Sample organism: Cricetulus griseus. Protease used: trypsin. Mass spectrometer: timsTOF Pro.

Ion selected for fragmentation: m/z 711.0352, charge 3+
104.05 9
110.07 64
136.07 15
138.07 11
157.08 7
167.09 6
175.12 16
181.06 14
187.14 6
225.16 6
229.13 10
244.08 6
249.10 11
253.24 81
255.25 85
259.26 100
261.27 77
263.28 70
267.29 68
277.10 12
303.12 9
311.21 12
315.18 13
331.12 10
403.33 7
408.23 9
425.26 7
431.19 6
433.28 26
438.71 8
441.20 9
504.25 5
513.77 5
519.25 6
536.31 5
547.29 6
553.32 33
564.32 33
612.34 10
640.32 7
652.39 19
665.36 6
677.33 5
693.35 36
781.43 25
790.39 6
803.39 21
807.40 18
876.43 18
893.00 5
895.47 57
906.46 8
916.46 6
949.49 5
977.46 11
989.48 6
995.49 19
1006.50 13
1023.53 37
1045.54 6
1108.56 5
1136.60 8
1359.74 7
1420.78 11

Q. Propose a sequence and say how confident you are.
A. [+304.2071]-QMENSTLQNEVQHLR (prob. 99%)

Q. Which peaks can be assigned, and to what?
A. immonium H 110.07, y_7 895.47, y_8 1023.53, b_3 693.35, y_4 553.32, b_2 564.32, b_1 433.28, y_6 781.43, y_5 652.39, b_6 995.49, b_5-H2O 876.43, b_4 807.40, y_1 175.12, y_8-NH3 1006.50, b_6-H2O 977.46, immonium M 104.05, y_3-NH3 408.23, y_9 1136.60, y_3 425.26, a_3 665.36, b_2-NH3 547.29, b_7 1108.56

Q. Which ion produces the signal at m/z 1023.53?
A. What appears at m/z 1023.53 is y_8, namely the last 8 residues (QNEVQHLR), charge 1+.

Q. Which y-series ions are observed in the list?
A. y1, y3, y4, y5, y6, y7, y8 and y9.